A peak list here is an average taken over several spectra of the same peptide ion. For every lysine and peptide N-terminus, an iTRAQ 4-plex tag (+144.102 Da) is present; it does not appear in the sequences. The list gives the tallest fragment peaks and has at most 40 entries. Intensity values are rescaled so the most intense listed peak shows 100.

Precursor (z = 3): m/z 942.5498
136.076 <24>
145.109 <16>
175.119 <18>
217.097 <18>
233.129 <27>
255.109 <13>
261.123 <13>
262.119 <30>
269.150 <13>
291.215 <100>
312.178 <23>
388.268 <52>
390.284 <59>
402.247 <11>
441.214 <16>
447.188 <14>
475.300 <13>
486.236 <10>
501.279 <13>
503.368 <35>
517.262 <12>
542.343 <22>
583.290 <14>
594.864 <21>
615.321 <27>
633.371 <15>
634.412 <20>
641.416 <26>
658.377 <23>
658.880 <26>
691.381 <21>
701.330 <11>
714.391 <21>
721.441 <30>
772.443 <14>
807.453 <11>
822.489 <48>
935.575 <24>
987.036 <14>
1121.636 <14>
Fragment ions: y1 +K at 291.22; y2 +P at 388.27; y3 +S at 475.30; y9^2 at 594.86; b3 +VQE at 501.28; b4 +N at 615.32; b5 +V at 714.39; whole tag at 145.11
Peptide call: VQENVIDLIGIIADKGGDLVSPK (fairly high, 90%)
Molecular formula: C118[13C]9H217N30[15N]3O38
Order not fixed by the main ion series: V1-E3, I6-D14, K15-V20

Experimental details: In terms of species, the sample is from Plasmodium falciparum. Fragmentation was done with HCD.